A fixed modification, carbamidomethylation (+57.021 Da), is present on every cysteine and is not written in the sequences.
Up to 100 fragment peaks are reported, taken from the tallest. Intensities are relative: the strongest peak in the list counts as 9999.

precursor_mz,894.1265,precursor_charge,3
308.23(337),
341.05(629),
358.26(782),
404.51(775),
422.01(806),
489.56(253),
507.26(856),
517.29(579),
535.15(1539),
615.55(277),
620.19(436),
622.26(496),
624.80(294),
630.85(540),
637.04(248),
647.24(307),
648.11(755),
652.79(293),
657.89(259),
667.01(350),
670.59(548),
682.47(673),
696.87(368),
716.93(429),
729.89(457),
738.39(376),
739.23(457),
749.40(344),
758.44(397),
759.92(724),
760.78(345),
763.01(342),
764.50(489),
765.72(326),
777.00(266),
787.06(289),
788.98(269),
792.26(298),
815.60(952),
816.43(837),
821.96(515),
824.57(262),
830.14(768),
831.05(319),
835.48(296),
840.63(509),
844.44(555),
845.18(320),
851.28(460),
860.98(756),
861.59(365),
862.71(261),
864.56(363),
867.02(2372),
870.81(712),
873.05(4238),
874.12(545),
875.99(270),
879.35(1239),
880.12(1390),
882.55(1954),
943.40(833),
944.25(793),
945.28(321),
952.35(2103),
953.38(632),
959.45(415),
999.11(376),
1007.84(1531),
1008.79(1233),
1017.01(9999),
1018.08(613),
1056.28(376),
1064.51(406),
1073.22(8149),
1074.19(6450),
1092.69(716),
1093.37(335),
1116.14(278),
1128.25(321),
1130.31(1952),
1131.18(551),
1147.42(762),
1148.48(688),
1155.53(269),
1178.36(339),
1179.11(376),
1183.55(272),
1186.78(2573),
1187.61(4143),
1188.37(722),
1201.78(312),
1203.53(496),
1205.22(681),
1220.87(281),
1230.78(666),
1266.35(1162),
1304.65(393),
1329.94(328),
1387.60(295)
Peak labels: 1304.65 y11, 1017.01 y18^2, 1073.22 y19^2, 1130.31 y20^2, 1187.61 y21^2, 422.01 b3, 535.15 b4, 648.11 b5, 943.40 y17-H2O^2, 507.26 a4, 879.35 y16-H2O^2 or y16-NH3^2, 952.35 y17^2 or b17-H2O^2
Peptide candidates:
1. CM(+15.99)NLLEEPTSGKVIFEGQEINKK, probable
Modified residues: oxidation on M2 | Elemental formula: C115H190N30O39S2 | Theoretical neutral mass: 2679.3248 Da | Mass error: +12.3 ppm | Share of listed intensity explained: 36% | Cleavages seen: 5 of 22 | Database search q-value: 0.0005 | Protein: Amino acid ABC transporter ATP-binding protein (PAAT family) (C8U37_11458, A0A2T5IHL4) | Protein positions: 46-68 | Protein's organism: Trichococcus patagoniensis | Residues whose order the peaks leave open: C1-M2, E6-K12, V13-K23

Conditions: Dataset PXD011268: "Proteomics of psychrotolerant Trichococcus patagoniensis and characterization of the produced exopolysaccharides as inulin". Species: Trichococcus patagoniensis. Experimental condition: strain: DSM 18806T; material: cells; treatment: growth at 30 °C; extract: French press lysate, in-gel tryptic digest; fraction: gel slice c. Digestion enzyme: trypsin. Acquisition: CID on LTQ Orbitrap. Expect fragment mass errors of up to 0.5 m/z.